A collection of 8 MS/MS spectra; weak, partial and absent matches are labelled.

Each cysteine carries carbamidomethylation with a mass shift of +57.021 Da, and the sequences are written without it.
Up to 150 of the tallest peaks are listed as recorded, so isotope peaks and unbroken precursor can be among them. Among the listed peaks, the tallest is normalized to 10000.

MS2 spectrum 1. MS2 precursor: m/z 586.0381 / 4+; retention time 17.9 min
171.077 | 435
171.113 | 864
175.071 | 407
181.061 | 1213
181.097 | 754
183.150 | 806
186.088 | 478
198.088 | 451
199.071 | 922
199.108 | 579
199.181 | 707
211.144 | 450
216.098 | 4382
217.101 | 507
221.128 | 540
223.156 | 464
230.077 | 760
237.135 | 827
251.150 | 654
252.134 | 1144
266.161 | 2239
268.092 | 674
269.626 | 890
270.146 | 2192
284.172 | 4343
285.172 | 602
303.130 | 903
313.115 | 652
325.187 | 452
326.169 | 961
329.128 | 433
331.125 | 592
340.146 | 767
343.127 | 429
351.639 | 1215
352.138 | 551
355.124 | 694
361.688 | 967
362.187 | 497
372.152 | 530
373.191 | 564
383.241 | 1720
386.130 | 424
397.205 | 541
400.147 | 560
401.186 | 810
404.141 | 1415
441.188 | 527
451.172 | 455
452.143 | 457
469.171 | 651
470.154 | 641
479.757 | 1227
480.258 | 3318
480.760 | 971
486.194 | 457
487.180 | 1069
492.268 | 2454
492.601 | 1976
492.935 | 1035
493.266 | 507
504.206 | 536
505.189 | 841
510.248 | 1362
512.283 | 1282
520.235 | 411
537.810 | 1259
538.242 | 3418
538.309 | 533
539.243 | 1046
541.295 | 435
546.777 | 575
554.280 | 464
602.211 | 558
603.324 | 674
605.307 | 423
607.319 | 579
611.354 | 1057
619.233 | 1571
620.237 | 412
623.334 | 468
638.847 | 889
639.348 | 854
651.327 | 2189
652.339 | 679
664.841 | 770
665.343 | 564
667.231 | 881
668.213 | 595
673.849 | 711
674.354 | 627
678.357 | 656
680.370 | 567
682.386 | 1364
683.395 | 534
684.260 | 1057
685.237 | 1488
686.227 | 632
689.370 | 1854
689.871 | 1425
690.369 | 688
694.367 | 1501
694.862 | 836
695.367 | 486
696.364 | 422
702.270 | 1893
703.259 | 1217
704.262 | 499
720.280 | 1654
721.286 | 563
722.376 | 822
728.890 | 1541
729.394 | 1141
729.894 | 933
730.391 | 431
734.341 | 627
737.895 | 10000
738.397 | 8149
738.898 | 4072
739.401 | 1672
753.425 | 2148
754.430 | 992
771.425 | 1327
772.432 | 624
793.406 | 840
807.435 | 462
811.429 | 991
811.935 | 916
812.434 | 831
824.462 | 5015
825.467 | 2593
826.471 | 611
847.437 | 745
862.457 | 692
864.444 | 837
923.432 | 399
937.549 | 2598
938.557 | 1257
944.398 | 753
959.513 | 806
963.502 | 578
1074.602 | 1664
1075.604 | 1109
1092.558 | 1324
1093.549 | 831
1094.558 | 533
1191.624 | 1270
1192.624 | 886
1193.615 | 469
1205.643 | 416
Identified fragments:
m/z 284.172: y2
m/z 383.241: y3
m/z 512.283: y4
m/z 611.354: y5
m/z 682.386: y6
m/z 753.425: y7
m/z 824.462: y8
m/z 937.549: y9
m/z 1074.602: y10
m/z 537.810: y10^2
m/z 1205.643: y11
m/z 603.324: y11^2
m/z 638.847: y12^2
m/z 689.370: y13^2
m/z 737.895: y14^2
m/z 492.268: y14^3
m/z 811.429: y15^2
m/z 541.295: y15^3
m/z 651.327: y18^3
m/z 216.098: b2
m/z 303.130: b3
m/z 504.206: b5
m/z 619.233: b6
m/z 720.280: b7
m/z 266.161: y2-18
m/z 807.435: y8-17
m/z 680.370: y13-18^2
m/z 728.890: y14-18^2
m/z 198.088: b2-18
m/z 199.071: b2-17
m/z 372.152: b4-18
m/z 486.194: b5-18
m/z 487.180: b5-17
m/z 602.211: b6-17
m/z 702.270: b7-18
m/z 703.259: b7-17
m/z 171.113: int AV
m/z 175.071: int SS
m/z 181.097: int PT-18
m/z 199.108: int PT
m/z 223.156: int HI-28
m/z 230.077: int ND
m/z 237.135: int VH
m/z 251.150: int HI
m/z 252.134: int PTA-18
m/z 270.146: int PTA
m/z 313.115: int NDT-18
m/z 331.125: int NDT
m/z 340.146: int AMH
m/z 401.186: int PTAM
m/z 404.141: int SSND
m/z 538.242: int PTAMH
m/z 217.101: b2 iso1
m/z 285.172: y2 iso1
m/z 492.601: y14^3 iso1
m/z 492.935: y14^3 iso2
m/z 493.266: y14^3 iso3
m/z 538.309: y10^2 iso1
m/z 539.243: int PTAMH iso1
m/z 620.237: b6 iso1
m/z 639.348: y12^2 iso1
m/z 683.395: y6 iso1
m/z 689.871: y13^2 iso1
m/z 690.369: y13^2 iso2
m/z 704.262: b7-17 iso1
m/z 721.286: b7 iso1
m/z 729.394: y14-18^2 iso1
m/z 729.894: y14-18^2 iso2
m/z 730.391: y14-18^2 iso3
m/z 738.397: y14^2 iso1
m/z 738.898: y14^2 iso2
m/z 739.401: y14^2 iso3
m/z 754.430: y7 iso1
m/z 811.935: y15^2 iso1
m/z 812.434: y15^2 iso2
m/z 825.467: y8 iso1
m/z 826.471: y8 iso2
m/z 938.557: y9 iso1
m/z 1075.604: y10 iso1
Rank 1: SQSSNDTFPTAMHIAAAVEVHK
How sure: 0.99

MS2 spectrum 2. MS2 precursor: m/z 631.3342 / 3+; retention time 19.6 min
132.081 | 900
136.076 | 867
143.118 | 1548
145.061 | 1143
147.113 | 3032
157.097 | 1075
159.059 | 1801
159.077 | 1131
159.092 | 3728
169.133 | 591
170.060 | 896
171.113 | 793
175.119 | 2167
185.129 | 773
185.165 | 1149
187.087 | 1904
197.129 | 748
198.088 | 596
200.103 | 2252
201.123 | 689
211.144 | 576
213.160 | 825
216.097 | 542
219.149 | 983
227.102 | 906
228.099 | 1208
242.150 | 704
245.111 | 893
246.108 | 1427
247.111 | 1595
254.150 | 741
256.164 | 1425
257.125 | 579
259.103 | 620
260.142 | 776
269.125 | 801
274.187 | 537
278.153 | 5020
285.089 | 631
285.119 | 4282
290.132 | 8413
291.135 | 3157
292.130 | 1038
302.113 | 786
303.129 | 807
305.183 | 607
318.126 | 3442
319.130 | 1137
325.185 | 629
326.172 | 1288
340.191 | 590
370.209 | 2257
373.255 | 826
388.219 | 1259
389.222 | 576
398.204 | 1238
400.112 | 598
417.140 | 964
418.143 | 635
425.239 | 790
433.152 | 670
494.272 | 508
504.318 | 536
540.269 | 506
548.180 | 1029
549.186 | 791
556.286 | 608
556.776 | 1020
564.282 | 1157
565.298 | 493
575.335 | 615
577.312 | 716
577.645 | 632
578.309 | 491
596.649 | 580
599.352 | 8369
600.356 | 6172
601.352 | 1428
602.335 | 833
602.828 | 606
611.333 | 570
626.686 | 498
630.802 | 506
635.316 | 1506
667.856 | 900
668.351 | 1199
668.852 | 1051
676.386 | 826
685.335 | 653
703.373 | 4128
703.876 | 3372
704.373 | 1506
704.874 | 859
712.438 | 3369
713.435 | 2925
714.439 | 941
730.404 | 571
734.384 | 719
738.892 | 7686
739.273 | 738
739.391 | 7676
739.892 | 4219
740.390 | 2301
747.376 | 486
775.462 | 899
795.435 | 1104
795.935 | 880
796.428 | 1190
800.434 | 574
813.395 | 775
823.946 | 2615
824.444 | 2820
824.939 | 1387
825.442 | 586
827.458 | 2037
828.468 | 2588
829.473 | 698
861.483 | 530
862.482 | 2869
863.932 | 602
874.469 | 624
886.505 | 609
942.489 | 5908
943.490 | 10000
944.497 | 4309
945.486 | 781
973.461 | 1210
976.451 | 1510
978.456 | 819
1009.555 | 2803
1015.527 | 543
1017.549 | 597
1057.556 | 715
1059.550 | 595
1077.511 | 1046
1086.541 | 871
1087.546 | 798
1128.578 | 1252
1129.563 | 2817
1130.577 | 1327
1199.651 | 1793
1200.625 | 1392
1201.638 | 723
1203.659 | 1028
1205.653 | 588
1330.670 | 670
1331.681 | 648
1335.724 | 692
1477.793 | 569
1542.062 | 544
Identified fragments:
m/z 147.113: y1
m/z 278.153: y2
m/z 504.318: y4
m/z 1017.549: y8
m/z 1203.659: y10
m/z 602.335: y10^2
m/z 667.856: y11^2
m/z 703.373: y12^2
m/z 738.892: y13^2
m/z 795.435: y14^2
m/z 823.946: y15^2
m/z 874.469: y16^2
m/z 145.061: b2
m/z 246.108: b3
m/z 303.129: b4
m/z 260.142: y2-18
m/z 228.099: b3-18
m/z 285.119: b4-18
m/z 398.204: b5-18
m/z 198.088: int GTG-18
m/z 216.097: int GTG
m/z 242.150: int GIA
m/z 256.164: int IAA
m/z 703.876: y12^2 iso1
m/z 704.373: y12^2 iso2
m/z 704.874: y12^2 iso3
m/z 739.391: y13^2 iso1
m/z 739.892: y13^2 iso2
m/z 740.390: y13^2 iso3
m/z 795.935: y14^2 iso1
m/z 824.444: y15^2 iso1
m/z 824.939: y15^2 iso2
m/z 825.442: y15^2 iso3
Rank 1: SGTGIAAMSVMRPELIMK
How sure: 0.99

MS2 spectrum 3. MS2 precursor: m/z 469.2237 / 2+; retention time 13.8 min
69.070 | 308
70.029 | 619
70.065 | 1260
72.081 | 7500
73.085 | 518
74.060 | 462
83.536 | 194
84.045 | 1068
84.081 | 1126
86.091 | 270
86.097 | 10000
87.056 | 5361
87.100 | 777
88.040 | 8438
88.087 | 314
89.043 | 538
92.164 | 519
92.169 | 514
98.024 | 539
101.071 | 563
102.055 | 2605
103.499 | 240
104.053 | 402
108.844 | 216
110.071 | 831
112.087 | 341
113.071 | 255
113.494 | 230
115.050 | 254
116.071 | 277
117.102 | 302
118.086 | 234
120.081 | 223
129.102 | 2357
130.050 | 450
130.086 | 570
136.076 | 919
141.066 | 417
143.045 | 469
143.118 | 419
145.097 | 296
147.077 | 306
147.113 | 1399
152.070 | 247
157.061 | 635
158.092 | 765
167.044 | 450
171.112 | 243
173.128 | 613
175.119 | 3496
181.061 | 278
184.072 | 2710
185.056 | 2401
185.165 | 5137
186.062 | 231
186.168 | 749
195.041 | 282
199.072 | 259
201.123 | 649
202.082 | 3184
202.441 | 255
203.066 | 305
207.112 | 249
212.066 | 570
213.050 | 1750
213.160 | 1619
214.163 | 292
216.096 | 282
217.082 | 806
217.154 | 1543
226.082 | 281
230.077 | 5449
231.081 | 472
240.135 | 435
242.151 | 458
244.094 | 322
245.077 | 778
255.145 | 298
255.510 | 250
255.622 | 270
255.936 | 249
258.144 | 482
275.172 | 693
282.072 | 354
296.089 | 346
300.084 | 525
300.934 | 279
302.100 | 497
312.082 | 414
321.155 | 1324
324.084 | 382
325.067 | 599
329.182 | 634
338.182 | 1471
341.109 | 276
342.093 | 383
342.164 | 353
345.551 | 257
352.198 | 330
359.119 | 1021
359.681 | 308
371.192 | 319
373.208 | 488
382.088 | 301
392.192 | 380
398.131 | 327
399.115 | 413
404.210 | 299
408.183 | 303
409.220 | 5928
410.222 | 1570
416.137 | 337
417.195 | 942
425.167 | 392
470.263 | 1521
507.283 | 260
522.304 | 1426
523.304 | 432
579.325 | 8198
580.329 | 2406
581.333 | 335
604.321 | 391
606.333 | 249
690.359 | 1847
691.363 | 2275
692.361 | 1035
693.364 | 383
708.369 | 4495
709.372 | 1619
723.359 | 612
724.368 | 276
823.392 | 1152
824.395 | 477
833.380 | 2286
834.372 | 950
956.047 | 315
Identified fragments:
m/z 175.119: y1
m/z 338.182: y2
m/z 409.220: y3
m/z 522.304: y4
m/z 579.325: y5
m/z 708.369: y6
m/z 823.392: y7
m/z 230.077: b2
m/z 359.119: b3
m/z 416.137: b4
m/z 158.092: y1-17
m/z 321.155: y2-17
m/z 392.192: y3-17
m/z 690.359: y6-18
m/z 212.066: b2-18
m/z 213.050: b2-17
m/z 341.109: b3-18
m/z 342.093: b3-17
m/z 398.131: b4-18
m/z 399.115: b4-17
m/z 87.056: a1
m/z 202.082: a2
m/z 143.118: int GI-28
m/z 171.112: int GI
m/z 217.082: int DE-28
m/z 242.151: int GIA
m/z 245.077: int DE
m/z 302.100: int DEG
m/z 371.192: int EGIA
m/z 84.045: immonium E-18
m/z 86.097: immonium L/I
m/z 88.040: immonium D
m/z 102.055: immonium E
m/z 112.087: immonium R-17
m/z 136.076: immonium Y
m/z 87.100: immonium L/I iso1
m/z 89.043: immonium D iso1
m/z 231.081: b2 iso1
m/z 410.222: y3 iso1
m/z 523.304: y4 iso1
m/z 580.329: y5 iso1
m/z 581.333: y5 iso2
m/z 709.372: y6 iso1
m/z 824.395: y7 iso1
Rank 1: NDEGIAYR
How sure: 0.99

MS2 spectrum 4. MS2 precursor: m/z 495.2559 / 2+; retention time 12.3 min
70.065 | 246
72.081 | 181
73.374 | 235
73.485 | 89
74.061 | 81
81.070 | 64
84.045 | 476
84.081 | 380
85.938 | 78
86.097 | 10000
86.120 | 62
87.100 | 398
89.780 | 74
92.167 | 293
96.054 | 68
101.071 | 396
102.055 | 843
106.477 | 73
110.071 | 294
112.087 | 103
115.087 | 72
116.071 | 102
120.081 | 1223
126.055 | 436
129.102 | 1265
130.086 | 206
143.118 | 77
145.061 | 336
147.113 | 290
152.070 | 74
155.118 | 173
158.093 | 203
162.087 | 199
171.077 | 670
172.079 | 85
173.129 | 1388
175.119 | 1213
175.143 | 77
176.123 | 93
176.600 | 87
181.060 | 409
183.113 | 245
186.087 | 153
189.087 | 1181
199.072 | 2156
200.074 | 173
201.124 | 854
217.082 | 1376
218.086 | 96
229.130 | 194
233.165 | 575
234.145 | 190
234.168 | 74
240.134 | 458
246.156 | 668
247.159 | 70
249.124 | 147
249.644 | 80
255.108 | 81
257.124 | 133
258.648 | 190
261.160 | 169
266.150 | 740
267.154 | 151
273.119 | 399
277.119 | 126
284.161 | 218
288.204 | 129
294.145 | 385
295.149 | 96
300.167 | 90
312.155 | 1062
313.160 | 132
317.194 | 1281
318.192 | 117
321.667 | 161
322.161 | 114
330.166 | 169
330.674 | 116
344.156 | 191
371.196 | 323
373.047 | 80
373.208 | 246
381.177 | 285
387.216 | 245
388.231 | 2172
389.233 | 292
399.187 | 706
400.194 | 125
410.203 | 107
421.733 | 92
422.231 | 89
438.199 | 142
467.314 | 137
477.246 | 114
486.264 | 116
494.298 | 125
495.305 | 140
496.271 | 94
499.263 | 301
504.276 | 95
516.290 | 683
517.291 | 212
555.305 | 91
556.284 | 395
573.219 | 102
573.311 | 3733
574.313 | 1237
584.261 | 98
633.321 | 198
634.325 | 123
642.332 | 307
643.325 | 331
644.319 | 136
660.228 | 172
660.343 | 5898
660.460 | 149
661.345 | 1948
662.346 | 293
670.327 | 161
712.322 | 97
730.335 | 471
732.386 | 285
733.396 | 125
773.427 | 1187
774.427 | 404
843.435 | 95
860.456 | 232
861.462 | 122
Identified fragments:
m/z 175.119: y1
m/z 246.156: y2
m/z 317.194: y3
m/z 388.231: y4
m/z 516.290: y5
m/z 258.648: y5^2
m/z 573.311: y6
m/z 660.343: y7
m/z 330.674: y7^2
m/z 773.427: y8
m/z 387.216: y8^2
m/z 860.456: y9
m/z 217.082: b2
m/z 330.166: b3
m/z 158.093: y1-17
m/z 229.130: y2-17
m/z 300.167: y3-17
m/z 499.263: y5-17
m/z 556.284: y6-17
m/z 642.332: y7-18
m/z 321.667: y7-18^2
m/z 322.161: y7-17^2
m/z 843.435: y9-17
m/z 199.072: b2-18
m/z 312.155: b3-18
m/z 399.187: b4-18
m/z 102.055: a1
m/z 189.087: a2
m/z 145.061: int SG
m/z 173.129: int SL-28
m/z 183.113: int SL-18
m/z 186.087: int GQ
m/z 201.124: int SL
m/z 255.108: int SGQ-18
m/z 257.124: int GQA
m/z 273.119: int SGQ
m/z 344.156: int SGQA
m/z 84.045: immonium E-18
m/z 86.097: immonium L/I
m/z 101.071: immonium Q
m/z 112.087: immonium R-17
m/z 87.100: immonium L/I iso1
m/z 176.123: y1 iso1
m/z 200.074: b2-18 iso1
m/z 218.086: b2 iso1
m/z 247.159: y2 iso1
m/z 313.160: b3-18 iso1
m/z 389.233: y4 iso1
m/z 400.194: b4-18 iso1
m/z 517.291: y5 iso1
m/z 574.313: y6 iso1
m/z 661.345: y7 iso1
m/z 662.346: y7 iso2
m/z 774.427: y8 iso1
m/z 861.462: y9 iso1
Rank 1: ESLSGQAAAR
How sure: 0.90
Other possibilities: TDLRNNEK (confidence 0.05)

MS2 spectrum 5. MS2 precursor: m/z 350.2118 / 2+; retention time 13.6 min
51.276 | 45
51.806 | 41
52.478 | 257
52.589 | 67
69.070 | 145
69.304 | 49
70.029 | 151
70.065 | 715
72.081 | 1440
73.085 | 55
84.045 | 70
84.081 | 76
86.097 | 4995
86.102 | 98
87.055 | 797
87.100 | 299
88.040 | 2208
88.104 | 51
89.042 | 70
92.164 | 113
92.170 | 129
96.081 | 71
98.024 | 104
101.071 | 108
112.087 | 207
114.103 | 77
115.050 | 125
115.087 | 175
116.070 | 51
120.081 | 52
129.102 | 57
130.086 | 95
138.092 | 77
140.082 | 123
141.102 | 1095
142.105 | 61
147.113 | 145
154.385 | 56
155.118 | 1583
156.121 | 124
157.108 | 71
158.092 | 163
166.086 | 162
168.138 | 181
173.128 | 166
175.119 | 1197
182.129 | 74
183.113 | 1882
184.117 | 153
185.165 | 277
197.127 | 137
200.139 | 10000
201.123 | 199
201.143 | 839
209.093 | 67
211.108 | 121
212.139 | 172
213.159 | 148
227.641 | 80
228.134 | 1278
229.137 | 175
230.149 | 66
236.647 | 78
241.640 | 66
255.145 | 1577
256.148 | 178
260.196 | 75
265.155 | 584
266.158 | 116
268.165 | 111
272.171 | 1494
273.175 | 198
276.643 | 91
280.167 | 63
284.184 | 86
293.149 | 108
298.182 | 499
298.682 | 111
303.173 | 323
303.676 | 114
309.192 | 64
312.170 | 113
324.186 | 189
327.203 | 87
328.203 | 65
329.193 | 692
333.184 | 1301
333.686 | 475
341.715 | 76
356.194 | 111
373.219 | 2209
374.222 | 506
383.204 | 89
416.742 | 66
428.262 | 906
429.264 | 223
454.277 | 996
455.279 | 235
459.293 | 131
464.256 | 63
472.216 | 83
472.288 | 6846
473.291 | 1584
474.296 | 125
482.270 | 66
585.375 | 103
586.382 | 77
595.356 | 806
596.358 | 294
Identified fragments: no assignments
Rank 1: no reliable match

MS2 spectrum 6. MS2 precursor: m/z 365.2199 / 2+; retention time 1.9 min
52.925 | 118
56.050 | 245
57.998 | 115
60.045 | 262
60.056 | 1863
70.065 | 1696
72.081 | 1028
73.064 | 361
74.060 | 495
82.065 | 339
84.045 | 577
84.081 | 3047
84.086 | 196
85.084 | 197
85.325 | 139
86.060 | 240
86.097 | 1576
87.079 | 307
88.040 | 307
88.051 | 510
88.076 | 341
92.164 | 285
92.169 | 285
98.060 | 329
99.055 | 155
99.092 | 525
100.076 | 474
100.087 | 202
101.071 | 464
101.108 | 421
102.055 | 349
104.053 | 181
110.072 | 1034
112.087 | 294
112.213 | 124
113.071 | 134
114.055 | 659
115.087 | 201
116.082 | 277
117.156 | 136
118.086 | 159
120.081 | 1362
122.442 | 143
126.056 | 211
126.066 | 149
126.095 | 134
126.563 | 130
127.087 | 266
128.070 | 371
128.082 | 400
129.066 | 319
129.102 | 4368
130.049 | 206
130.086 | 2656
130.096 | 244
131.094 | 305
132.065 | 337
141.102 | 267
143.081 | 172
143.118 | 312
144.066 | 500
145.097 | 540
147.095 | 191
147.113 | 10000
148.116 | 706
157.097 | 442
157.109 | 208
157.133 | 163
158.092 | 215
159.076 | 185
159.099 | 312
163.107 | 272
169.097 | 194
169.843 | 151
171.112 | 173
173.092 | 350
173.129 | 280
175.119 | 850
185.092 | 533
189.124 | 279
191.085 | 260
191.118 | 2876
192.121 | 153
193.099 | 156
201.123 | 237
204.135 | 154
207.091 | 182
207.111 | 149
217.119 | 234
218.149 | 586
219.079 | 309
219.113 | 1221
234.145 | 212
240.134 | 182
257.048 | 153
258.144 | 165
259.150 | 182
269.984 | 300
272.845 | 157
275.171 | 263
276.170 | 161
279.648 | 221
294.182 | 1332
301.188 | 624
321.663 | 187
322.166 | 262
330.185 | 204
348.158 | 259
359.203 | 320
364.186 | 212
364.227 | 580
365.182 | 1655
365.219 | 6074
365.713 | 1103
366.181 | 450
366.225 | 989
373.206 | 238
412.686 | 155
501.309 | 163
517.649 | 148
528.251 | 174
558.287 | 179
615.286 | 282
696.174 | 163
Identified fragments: no assignments
Rank 1: none found

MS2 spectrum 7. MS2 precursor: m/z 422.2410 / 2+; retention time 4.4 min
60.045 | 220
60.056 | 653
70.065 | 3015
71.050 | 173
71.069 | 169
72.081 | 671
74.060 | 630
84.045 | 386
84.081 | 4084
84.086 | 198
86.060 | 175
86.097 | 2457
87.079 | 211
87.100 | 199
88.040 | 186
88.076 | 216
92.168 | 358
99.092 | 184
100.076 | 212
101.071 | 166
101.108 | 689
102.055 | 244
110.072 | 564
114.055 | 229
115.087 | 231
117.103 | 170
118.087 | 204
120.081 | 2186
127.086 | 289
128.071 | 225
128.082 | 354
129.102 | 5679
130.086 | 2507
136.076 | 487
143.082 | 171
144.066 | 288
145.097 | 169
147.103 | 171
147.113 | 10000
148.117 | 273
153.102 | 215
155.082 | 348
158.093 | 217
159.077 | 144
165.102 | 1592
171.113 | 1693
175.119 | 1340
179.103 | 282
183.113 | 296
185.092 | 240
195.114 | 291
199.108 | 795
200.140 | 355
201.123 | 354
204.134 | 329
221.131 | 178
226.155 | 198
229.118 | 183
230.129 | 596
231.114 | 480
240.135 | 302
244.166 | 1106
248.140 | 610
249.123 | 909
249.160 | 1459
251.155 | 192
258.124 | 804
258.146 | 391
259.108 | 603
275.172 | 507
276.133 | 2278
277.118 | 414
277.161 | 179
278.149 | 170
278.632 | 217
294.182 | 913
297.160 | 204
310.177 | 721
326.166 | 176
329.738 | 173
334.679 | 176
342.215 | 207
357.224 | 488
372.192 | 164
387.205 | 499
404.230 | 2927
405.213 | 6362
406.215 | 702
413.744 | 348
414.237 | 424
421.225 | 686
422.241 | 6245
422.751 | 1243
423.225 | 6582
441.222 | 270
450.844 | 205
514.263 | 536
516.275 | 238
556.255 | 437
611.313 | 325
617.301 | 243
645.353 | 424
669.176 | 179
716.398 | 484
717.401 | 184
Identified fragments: no assignments
Rank 1: unknown

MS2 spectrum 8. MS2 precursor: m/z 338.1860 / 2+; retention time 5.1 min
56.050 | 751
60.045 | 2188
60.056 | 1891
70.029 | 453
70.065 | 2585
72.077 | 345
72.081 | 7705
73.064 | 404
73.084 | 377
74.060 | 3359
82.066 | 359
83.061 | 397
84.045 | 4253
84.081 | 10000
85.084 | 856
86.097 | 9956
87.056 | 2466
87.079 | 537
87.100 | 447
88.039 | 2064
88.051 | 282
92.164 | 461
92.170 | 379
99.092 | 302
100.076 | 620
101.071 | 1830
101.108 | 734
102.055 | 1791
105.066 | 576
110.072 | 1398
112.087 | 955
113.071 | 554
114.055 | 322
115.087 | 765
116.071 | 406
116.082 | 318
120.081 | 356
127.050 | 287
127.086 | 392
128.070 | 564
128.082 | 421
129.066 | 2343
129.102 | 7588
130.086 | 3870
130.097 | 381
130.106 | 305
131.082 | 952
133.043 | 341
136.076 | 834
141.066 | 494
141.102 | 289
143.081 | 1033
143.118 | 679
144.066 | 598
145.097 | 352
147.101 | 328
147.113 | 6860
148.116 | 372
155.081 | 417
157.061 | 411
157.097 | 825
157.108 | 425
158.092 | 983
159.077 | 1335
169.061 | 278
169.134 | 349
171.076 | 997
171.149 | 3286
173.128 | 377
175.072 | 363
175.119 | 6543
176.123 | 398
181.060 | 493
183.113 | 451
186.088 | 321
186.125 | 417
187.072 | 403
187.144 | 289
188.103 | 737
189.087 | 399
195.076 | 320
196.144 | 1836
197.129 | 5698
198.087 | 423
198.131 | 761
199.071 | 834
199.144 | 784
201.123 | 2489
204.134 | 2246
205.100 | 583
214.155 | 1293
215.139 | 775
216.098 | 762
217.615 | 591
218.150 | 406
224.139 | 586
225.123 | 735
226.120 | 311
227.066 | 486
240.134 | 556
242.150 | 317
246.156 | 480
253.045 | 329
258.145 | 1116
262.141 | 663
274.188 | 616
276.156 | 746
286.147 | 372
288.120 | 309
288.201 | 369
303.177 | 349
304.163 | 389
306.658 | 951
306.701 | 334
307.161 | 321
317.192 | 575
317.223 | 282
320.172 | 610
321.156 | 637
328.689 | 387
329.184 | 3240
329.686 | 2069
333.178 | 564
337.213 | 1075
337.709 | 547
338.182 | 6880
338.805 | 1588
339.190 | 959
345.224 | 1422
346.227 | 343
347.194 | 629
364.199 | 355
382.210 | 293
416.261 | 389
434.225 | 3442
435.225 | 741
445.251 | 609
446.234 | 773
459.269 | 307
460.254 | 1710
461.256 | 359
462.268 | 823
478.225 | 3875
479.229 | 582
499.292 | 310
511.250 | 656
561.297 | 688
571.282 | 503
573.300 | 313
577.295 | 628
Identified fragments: no assignments
Rank 1: no confident match

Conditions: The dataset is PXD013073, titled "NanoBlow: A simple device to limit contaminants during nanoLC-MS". The sample under study is from Mus musculus. The study tests a simple gas-curtain device (NanoBlow) that keeps contaminant ions out of the mass spectrometer inlet during nanoLC-MS. A mouse brain tryptic digest was injected repeatedly at two peptide loads to follow contaminant build-up and peptide identifications over many injections. Whole mouse brain lysed in SDC, reduced/alkylated, trypsin digested, HLB-SPE cleanup; Easy-nLC 1000 with 7 cm C18-AQ column, 12 or 120 min gradients, Q Exactive positive mode, top-15 DDA HCD. Cleaved with trypsin. Instrument and fragmentation method: Q Exactive, HCD.